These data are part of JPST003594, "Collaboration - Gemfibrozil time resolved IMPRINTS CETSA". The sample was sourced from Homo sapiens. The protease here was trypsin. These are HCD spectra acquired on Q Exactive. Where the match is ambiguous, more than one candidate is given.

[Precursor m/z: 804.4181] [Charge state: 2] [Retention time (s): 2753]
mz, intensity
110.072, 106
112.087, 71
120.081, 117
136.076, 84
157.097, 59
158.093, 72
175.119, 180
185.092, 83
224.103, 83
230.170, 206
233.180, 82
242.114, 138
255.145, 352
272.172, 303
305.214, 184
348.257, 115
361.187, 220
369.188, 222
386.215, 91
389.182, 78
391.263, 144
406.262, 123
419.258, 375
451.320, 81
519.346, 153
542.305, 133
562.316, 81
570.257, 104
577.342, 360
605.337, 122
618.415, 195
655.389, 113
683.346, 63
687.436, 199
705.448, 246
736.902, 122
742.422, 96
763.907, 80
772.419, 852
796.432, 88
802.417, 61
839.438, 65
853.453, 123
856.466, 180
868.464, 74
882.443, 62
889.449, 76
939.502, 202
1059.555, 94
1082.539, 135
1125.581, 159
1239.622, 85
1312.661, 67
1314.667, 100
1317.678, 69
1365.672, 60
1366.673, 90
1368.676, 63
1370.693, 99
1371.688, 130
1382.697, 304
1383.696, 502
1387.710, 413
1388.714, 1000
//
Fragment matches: 175.119 y1 +R | 272.172 y2 +P | 386.215 y3 +N | 542.305 y5 +GV | 655.389 y6 +L | 742.422 y7 +S | 856.466 y8 +N | 419.258 b1 +[TMTpro]-N | 605.337 b2 +W | 158.093 y1-NH3 | 255.145 y2-NH3 | 369.188 y3-NH3 | 839.438 y8-NH3 | 939.502 y9-CH4SO | 1125.581 y10-CH4SO | 802.417 b4-CH4SO | 889.449 b5-CH4SO | 1059.555 b7-CH4SO | 391.263 a1 | 577.342 a2 | 772.419 precursor-CH4SO 2+ | 112.087 immonium R-NH3 | 305.214 cleaved tag
Candidate: [TMTpro]-NWM[Oxidation]NSLGVNPR (confidence 99%)
Modified residues: a TMTpro tag on the N-terminus and oxidation on M3
Formula: C63[13C]7H111N19[15N]2O20S
Precursor error: +0.4 ppm
Intensity explained: 42%
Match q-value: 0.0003
Source protein: Plastin-2 (LCP1, P13796)
Location: 402-412
Species: Homo sapiens